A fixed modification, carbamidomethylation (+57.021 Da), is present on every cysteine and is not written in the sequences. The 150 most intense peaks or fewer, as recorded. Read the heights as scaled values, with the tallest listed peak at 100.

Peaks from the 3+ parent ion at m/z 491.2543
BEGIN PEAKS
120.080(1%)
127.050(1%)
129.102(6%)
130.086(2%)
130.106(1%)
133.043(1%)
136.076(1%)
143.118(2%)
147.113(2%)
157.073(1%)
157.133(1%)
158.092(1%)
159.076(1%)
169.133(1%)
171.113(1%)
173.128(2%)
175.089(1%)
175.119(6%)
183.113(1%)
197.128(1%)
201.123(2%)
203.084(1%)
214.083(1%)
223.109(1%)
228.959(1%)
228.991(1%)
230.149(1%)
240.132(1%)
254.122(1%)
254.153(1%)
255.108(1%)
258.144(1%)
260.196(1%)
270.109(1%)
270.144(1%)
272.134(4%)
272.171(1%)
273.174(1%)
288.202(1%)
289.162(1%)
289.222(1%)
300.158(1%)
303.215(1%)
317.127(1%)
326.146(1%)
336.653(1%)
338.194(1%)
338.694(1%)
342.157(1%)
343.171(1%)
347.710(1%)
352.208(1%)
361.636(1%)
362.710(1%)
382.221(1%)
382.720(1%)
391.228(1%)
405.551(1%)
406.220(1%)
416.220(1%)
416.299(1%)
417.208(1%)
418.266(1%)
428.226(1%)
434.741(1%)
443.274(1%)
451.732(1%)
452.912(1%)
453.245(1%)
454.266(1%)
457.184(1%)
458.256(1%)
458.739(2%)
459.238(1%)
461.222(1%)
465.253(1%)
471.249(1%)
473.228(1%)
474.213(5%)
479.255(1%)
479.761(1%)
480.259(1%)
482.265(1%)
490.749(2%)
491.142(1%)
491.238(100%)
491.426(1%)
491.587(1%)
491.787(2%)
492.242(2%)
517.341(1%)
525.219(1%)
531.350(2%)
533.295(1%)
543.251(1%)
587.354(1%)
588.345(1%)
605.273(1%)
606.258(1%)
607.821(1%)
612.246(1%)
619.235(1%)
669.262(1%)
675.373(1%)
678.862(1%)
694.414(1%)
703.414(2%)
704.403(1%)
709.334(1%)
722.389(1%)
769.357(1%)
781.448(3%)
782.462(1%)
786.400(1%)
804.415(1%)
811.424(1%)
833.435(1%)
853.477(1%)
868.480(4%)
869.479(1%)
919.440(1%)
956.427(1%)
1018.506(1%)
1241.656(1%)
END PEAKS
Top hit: DGVRDPEGETLKR (99%)
Elemental formula: C60H102N20O23 | Monoisotopic mass: 1470.7427 Da | Precursor error: -1.1 ppm | Matched intensity: 10% | Backbone bonds with an ion: 8 of 12 | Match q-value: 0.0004 | Precursor neutral mass: 1470.741 Da
Annotation:
y1	175.119
b5^2	272.134
y6	703.414
y4	517.341
b5	543.251
y3	416.299
y1-17	158.092
b4	428.226
b7	769.357
y6^2	352.208
y12^2	678.862
y12^3 13C	453.245
y12^3	452.912
y2	303.215
y8^2	465.253

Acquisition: Recorded for this sample: organism: Metallosphaera javensis; material: whole cells; treatment: none (host monoculture). The protease used was trypsin. The mass spectrometer used was Orbitrap Exploris 480, with HCD as the fragmentation method.